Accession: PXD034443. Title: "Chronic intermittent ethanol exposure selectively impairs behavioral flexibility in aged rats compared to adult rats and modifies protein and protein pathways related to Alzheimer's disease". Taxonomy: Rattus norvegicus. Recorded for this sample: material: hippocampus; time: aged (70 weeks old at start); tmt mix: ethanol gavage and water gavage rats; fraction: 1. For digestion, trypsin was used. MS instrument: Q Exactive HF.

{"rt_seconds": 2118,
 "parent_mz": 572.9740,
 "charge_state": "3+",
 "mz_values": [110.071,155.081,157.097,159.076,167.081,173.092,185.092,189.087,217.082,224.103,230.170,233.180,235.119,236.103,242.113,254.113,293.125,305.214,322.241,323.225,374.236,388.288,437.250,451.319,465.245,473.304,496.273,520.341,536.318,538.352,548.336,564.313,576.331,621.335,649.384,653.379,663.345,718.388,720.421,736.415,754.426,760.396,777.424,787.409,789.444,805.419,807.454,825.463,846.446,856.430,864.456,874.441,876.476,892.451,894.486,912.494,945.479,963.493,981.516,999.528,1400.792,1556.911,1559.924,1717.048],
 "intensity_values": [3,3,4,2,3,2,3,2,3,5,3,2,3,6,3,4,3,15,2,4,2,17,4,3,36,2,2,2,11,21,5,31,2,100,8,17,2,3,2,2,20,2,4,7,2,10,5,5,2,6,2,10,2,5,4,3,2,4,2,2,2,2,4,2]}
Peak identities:
538.35	y2 +K[TMTpro]S
653.38	y3 +D
754.43	y4 +T
825.46	y5 +A
912.49	y6 +S
999.53	y7 +S
465.25	b1 +[TMTpro]-C[Carbamidomethyl]
564.31	b2 +V
621.34	b3 +G
718.39	b4 +P
805.42	b5 +S
892.45	b6 +S
963.49	b7 +A
520.34	y2-H2O
736.42	y4-H2O
807.45	y5-H2O
894.49	y6-H2O
981.52	y7-H2O
787.41	b5-H2O
874.44	b6-H2O
945.48	b7-H2O
437.25	a1
536.32	a2
777.42	a5
864.46	a6
155.08	internal-GP
157.10	internal-VG
159.08	internal-SA
167.08	internal-PS-H2O
173.09	internal-AT
185.09	internal-PS
189.09	internal-TD-CO
217.08	internal-TD
224.10	internal-GPS-H2O
242.11	internal-GPS
548.34	internal-DK[TMTpro]
649.38	internal-TDK[TMTpro]
720.42	internal-ATDK[TMTpro]
305.21	whole tag
Interpretation: [TMTpro]-C[Carbamidomethyl]VGPSSATDK[TMTpro]S
Probability: 99%
Elemental formula: C59[13C]14H123N15[15N]4O25S | Calculated mass: 1715.9009 Da | Bonds covered: 9 of 10 | Source protein: Thioredoxin-related transmembrane protein 1 (Tmx1, A0A8I6A1Z5) | Location: 338-348 | Neutral mass: 1715.900 Da